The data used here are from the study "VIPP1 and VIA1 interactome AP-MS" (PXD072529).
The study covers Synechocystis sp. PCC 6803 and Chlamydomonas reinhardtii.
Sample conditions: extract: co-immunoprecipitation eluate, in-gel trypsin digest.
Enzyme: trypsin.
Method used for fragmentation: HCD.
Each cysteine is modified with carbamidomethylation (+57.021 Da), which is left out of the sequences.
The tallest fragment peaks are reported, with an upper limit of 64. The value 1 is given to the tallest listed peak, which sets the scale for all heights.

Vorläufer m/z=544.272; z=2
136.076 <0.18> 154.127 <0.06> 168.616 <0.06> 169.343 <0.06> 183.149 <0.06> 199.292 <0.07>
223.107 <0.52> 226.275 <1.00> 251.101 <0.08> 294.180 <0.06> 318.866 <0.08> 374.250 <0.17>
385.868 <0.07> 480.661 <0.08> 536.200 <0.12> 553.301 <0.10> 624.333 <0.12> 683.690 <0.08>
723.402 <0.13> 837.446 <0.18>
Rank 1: SYNVATSAFK - confident
Calculated monoisotopic mass: 1086.5346 Da; Share of listed intensity explained: 42%; Cleavages seen: 5 of 9; From protein: AIG1-type G domain-containing protein (CHLRE_17g734300v5, A0A2K3CR90); Position in protein: 488-497; Organism: Chlamydomonas reinhardtii
Peaks accounted for:
136.076 immonium Y
223.107 a2
251.101 b2
294.180 y2
553.301 y5
624.333 y6
723.402 y7
837.446 y8